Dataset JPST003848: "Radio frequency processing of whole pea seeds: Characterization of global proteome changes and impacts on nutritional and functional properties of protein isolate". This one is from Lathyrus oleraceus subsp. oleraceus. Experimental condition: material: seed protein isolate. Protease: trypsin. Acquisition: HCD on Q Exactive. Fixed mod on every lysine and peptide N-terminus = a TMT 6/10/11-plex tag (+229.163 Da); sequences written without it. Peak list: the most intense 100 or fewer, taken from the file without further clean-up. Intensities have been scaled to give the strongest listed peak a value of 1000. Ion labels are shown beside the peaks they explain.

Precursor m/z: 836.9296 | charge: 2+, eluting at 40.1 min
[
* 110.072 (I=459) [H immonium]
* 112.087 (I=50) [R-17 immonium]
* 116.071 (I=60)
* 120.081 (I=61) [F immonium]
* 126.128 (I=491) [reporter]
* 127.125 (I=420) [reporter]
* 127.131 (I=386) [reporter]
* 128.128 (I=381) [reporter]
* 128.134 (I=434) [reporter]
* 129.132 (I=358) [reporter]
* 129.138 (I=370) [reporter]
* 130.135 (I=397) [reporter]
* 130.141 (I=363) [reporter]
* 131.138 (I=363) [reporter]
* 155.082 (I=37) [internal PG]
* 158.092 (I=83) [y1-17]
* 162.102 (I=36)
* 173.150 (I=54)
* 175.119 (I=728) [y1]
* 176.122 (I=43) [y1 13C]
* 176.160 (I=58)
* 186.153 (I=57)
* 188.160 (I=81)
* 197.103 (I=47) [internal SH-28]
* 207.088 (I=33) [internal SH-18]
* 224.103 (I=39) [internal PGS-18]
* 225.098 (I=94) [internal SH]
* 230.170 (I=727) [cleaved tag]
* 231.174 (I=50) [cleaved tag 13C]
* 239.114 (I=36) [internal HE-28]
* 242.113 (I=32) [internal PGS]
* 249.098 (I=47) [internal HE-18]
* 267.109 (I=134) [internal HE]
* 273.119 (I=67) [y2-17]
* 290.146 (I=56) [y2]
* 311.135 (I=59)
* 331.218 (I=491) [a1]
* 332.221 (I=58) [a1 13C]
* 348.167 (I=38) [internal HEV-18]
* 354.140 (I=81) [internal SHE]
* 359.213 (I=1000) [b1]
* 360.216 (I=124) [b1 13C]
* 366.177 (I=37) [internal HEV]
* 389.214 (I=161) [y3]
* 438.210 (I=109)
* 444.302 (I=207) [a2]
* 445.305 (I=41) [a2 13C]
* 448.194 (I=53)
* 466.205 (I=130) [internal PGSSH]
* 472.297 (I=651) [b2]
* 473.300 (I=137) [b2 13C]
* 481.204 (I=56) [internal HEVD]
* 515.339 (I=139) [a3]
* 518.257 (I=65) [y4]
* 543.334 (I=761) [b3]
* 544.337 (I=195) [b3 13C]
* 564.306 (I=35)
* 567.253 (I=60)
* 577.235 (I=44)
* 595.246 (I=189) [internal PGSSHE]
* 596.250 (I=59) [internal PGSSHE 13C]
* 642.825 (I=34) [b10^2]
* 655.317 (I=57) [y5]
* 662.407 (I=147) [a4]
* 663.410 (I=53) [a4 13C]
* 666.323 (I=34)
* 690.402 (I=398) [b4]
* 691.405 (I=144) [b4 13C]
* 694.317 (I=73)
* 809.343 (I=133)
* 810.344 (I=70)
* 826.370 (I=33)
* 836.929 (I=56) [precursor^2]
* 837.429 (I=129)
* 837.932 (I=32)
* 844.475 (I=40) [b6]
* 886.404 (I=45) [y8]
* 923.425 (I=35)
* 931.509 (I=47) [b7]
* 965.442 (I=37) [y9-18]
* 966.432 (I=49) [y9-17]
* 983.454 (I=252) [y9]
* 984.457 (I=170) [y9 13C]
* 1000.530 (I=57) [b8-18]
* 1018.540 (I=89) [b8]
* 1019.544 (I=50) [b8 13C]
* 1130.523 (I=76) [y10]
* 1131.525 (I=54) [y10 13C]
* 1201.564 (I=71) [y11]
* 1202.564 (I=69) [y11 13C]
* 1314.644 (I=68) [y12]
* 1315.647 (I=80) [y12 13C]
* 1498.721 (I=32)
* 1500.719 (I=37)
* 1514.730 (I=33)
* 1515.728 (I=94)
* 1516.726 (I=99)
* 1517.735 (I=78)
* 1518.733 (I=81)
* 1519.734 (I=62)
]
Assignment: ELAFPGSSHEVDR (prob. 0.99)
Chemical formula: C70[13C]4H114N19[15N]O24
Calculated monoisotopic mass: 1671.8419 Da
Share of listed intensity explained: 89%
Bonds covered: 12 of 12
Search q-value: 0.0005
Neutral mass: 1671.845 Da
Order not shown by the fragments: none